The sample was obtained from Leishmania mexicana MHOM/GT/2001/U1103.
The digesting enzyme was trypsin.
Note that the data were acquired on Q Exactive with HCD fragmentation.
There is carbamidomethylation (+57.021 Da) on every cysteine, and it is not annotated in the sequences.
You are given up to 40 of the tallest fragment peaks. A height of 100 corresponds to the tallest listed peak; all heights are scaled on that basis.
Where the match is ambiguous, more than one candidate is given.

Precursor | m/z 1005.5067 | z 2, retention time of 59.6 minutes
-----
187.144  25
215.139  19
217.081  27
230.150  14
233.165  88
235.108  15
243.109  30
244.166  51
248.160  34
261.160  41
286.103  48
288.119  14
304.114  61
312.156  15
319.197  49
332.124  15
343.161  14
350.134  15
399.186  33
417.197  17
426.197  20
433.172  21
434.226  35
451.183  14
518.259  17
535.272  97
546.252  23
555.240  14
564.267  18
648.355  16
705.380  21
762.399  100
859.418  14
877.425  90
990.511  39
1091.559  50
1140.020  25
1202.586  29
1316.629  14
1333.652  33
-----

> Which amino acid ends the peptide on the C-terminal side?
Lysine, i.e. K.

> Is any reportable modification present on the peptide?
No, none.

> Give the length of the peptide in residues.
The peptide is 19 residues long.

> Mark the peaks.
y2 = 248.160 | y3 = 319.197 | y4 = 434.226 | y5 = 535.272 | y6 = 648.355 | y7 = 705.380 | y8 = 762.399 | y9 = 877.425 | y10 = 990.511 | y11 = 1091.559 | y13 = 1333.652 | b2 = 261.160 | b5 = 564.267 | y2-H2O = 230.150 | y4-NH3 = 417.197 | y9-H2O = 859.418 | y12-NH3 = 1202.586 | y13-NH3 = 1316.629 | b5-H2O = 546.252 | a2 = 233.165 | int TL-CO = 187.144 | int TL = 215.139 | int DT = 217.081 | int FS = 235.108 | int NQ = 243.109 | int SDT-H2O = 286.103 | int TDA = 288.119 | int SDT = 304.114 | int FSD-H2O = 332.124 | int IDGG = 343.161 | int FSD = 350.134 | int FSDT = 451.183

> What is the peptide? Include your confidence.
LFSDTLNQTIDGGITDATK
Probability correct: 0.99